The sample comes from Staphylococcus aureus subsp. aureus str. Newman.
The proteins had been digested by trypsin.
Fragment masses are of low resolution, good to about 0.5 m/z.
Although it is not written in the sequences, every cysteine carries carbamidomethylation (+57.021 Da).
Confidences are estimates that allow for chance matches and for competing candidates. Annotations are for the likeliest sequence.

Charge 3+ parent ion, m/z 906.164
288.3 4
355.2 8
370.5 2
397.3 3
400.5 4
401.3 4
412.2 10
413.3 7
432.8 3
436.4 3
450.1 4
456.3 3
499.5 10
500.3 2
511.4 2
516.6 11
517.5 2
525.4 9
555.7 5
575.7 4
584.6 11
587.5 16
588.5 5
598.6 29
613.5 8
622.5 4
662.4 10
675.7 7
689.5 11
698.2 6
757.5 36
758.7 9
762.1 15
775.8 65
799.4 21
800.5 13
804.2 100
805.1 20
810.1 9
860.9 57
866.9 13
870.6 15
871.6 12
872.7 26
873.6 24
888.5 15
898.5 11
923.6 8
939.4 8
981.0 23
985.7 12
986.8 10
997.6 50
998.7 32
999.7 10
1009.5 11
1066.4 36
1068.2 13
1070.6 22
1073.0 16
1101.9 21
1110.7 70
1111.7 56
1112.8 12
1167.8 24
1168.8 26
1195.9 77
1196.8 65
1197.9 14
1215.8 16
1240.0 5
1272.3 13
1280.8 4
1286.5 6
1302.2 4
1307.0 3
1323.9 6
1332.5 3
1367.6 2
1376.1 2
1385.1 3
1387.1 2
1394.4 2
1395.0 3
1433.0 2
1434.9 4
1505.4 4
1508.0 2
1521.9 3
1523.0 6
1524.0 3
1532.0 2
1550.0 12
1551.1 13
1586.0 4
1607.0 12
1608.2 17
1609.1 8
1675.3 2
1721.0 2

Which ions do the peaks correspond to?
288.3 [y(2)+], 400.5 [b(6)++], 401.3 [y(3)+], 499.5 [b(8)++], 516.6 [y(4)+], 517.5 [y(4)+ isotope], 584.6 [b(10)++], 587.5 [y(5)+], 588.5 [y(5)+ isotope], 598.6 [y(11)++], 613.5 [b(5)+], 662.4 [y(12)++], 757.5 [y(7)+], 758.7 [y(7)+ isotope], 775.8 [y(14)++], 799.4 [b(6)+], 800.5 [b(6)+ isotope], 804.2 [y(15)++], 810.1 [b(14)++], 860.9 [y(16)++], 866.9 [b(15)++], 870.6 [a(7)+], 872.7 [y(8)+], 898.5 [b(7)+], 985.7 [y(9)+], 997.6 [b(8)+], 998.7 [b(8)+ isotope], 1110.7 [b(9)+], 1111.7 [b(9)+ isotope], 1167.8 [b(10)+], 1195.9 [y(11)+], 1196.8 [y(11)+ isotope], 1280.8 [y(23)++], 1323.9 [y(12)+], 1434.9 [y(13)-H2O+], 1521.9 [b(13)+], 1532.0 [y(14)-H2O+], 1550.0 [y(14)+], 1551.1 [y(14)+ isotope], 1607.0 [y(15)+]

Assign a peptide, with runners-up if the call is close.
RQNVDWVVIGPEQPLIDGLADILR [99%]